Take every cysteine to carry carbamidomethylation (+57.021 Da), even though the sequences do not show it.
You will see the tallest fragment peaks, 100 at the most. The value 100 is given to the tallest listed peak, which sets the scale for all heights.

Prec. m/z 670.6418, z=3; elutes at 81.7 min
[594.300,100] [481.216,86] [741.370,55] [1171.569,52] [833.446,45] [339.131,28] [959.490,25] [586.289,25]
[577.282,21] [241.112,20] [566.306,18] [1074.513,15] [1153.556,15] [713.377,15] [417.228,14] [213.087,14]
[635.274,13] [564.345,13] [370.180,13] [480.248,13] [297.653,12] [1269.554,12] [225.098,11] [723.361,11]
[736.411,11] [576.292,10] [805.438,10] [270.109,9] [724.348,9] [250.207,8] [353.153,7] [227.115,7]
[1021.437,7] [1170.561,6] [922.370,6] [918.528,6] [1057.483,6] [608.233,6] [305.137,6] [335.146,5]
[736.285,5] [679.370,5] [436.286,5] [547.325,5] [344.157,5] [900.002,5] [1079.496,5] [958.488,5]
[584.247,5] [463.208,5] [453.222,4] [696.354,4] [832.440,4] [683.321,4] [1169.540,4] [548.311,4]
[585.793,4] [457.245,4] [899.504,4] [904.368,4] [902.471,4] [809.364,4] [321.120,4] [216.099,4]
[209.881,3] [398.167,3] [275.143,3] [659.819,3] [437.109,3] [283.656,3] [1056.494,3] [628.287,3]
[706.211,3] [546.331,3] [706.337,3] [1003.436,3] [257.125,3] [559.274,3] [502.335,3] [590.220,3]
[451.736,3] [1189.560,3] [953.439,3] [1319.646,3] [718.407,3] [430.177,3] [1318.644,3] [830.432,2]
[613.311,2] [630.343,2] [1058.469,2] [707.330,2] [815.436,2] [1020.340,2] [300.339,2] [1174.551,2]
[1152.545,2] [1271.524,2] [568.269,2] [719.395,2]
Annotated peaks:
y2 250.207
y3 436.286
y4 564.345
y5 679.370
y7 833.446
y7^2 417.228
y11 1269.554
y11^2 635.274
b2 225.098
b3 353.153
b4 481.216
b4^2 241.112
b5 594.300
b5^2 297.653
b6 741.370
b8 953.439
y4-18 546.331
y7-18 815.436
y8-98 902.471
y8-98^2 451.736
y9-98 959.490
y9-98^2 480.248
y10-98 1074.513
y11-98 1171.569
y11-98^2 586.289
y12-98 1318.644
y12-98^2 659.819
b3-18 335.146
b4-18 463.208
b5-18 576.292
b6-18 723.361
b6-17 724.348
b10-98 1079.496
a4 453.222
a5 566.306
a6 713.377
internal PD 213.087
internal SQ 216.099
internal QQ 257.125
internal PDG 270.109
internal SQQ 344.157
internal PGDQ 398.167
internal PDGS(ph) 437.109
internal SQQL 457.245
internal PGDQW 584.247
y12-98+i 1319.646
Rank 1: HSQQLFPDGS(ph)PGDQWVK(+4) (very strong, 99%)
Mods: phosphorylation on S10 and a SILAC label on K17
Molecular formula: C86H121[2H]4N24O30P
Monoisotopic mass: 2008.8982 Da
Precursor error: +2.7 ppm
Backbone bonds with an ion: 11 of 16
Source protein: m7GpppN-mRNA hydrolase (DCP2, Q8IU60)
Residues: 275-291
Taxon: Homo sapiens
Observed mass: 2008.904 Da
Residues whose order the peaks leave open: H1-S2, P7-D8, G9-S10, P11-G12, V16-K17

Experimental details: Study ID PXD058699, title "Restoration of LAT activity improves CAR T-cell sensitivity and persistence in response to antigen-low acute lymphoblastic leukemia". The specimen is from Homo sapiens. Sample details: strain: Jurkat (CD22BBz CAR clone) co-incubated with NALM6; material: cells; time: 15 min co-incubation; extract: phosphopeptides (TiO2 and Fe-NTA enrichment); fraction: high pH fraction 11. Enzymatic digestion was performed using trypsin. The peptide ions were fragmented by HCD; the mass spectrometer was Q Exactive HF-X.